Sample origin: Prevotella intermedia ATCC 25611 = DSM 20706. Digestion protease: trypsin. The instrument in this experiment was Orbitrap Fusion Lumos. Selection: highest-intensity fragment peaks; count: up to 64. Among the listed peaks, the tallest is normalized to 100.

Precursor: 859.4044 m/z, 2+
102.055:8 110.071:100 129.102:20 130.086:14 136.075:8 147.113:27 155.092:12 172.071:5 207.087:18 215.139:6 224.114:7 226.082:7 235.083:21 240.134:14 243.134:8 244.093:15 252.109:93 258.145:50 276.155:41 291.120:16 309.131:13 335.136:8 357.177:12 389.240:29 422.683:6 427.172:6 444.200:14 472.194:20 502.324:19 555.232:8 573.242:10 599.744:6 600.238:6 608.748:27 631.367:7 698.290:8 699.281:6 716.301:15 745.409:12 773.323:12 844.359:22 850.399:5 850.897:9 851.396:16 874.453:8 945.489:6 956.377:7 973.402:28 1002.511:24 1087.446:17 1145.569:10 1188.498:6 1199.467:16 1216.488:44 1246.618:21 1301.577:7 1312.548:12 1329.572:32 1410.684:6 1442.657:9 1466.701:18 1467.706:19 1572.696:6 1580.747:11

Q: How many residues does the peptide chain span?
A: 15 residues.

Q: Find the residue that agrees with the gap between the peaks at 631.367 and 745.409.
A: The observed gap, 114.042, agrees with the residue mass of asparagine (N), 114.043.

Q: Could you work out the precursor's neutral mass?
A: From (m/z − 1.00728) × 2 we get 1716.794 Da.

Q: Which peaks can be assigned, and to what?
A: {"y1 +K": 147.11, "y2 +E": 276.16, "y3 +I": 389.24, "y4 +L": 502.32, "y5 +E": 631.37, "y6 +N": 745.41, "y7 +E": 874.45, "y8 +A": 945.49, "y9 +G": 1002.51, "y10 +E(+14.02)": 1145.57, "y11 +T": 1246.62, "y13 +GY": 1466.70, "y14 +N": 1580.75, "b2 +HN": 252.11, "b3 +G": 309.13, "b4 +Y": 472.19, "b5 +T": 573.24, "b6 +E(+14.02)": 716.30, "b7 +G": 773.32, "b8 +A": 844.36, "b8++": 422.68, "b9 +E": 973.40, "b10 +N": 1087.45, "b11 +E": 1216.49, "b11++": 608.75, "b12 +L": 1329.57, "b13 +I": 1442.66, "y1-H2O": 129.10, "y1-NH3": 130.09, "y2-H2O": 258.15, "b2-NH3": 235.08, "b3-H2O": 291.12, "b5-H2O": 555.23, "b6-H2O": 698.29, "b9-NH3": 956.38, "b11-NH3": 1199.47, "b11-H2O++": 599.74, "b11-NH3++": 600.24, "b12-NH3": 1312.55, "a2": 224.11, "a4": 444.20, "a11": 1188.50, "a12": 1301.58, "precursor-H2O++": 850.40, "precursor-NH3++": 850.90, "internal-NG": 172.07, "internal-EL-CO": 215.14, "internal-EN-H2O": 226.08, "internal-EL": 243.13, "internal-EN": 244.09, "internal-NGY": 335.14, "internal-NEL": 357.18, "imm E": 102.06, "imm H": 110.07, "imm Y": 136.08, "precursor-NH3++ isotope": 851.40, "y13 isotope": 1467.71}

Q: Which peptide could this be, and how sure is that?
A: HNGYTE(+14.02)GAENELIEK [0.90]

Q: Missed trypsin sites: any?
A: No, none.

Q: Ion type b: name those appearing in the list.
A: b2, b3, b4, b5, b6, b7, b8, b9, b10, b11, b12 and b13.

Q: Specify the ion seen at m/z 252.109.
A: m/z 252.109 represents b2, namely the first 2 residues (HN), charge 1+.

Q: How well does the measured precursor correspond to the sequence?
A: We calculate m/z 859.4050, so the error is -0.7 ppm.